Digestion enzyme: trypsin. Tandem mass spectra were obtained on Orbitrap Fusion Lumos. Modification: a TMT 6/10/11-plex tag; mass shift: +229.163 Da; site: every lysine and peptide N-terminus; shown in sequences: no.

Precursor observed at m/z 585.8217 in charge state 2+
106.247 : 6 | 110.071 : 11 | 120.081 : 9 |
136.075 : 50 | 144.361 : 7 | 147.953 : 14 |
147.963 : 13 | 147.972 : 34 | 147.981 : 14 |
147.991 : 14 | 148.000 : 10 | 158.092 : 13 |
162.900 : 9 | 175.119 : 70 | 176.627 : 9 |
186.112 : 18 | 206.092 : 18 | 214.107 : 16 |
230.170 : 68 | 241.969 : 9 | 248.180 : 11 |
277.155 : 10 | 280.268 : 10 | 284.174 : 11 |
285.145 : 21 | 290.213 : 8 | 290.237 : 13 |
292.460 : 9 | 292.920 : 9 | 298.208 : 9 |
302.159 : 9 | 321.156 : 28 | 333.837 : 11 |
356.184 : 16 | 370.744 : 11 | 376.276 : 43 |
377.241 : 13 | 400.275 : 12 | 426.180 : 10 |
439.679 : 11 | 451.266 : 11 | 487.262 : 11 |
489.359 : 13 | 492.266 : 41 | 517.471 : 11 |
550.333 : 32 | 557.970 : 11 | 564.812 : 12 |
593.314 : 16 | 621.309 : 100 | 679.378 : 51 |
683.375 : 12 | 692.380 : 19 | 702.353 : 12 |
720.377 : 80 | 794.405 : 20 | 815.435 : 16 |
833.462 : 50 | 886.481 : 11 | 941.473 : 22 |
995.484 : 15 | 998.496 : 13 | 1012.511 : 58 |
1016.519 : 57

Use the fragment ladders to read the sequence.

The precursor has m/z 585.8217 and charge 2+, which gives a neutral mass of 1169.629 Da.

The y ions, taken from the C-terminus, build up from water plus a proton (19.018):
y1 175.119: +156.101 = R
y3 451.266: +276.147 = a mass that would fit L/I + Y
y4 550.333: +99.067 = V
y5 679.378: +129.045 = E
y6 794.405: +115.027 = D
Step from the last y ion to MH+: 376.23 = F with the terminal +229.16

The b ladder begins at 1.007 (a proton) and is read from the N-terminus:
b1 377.241: +376.234 = F with the terminal +229.16
b2 492.266: +115.025 = D
b3 621.309: +129.043 = E
b4 720.377: +99.068 = V
b5 833.462: +113.085 = L/I
Between the last b ion and the whole peptide (MH+ - H2O): 319.16 = a mass that would fit R + Y

Given the precursor mass, the b ion at 833.462 and the y ion at 175.119 break bonds that are 163.06 apart: Y

Matched to FDEVLYR, 1169.628 Da calc. Note that the steps do not separate L from I.

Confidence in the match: 0.99
Ion assignments:
120.081 immonium F
136.075 immonium Y
158.092 y1-NH3+
175.119 y1+
230.170 whole tag
277.155 internal-LY
321.156 y2-NH3+
377.241 b1+
451.266 y3+
492.266 b2+
550.333 y4+
593.314 a3+
621.309 b3+
679.378 y5+
692.380 a4+
720.377 b4+
794.405 y6+
833.462 b5+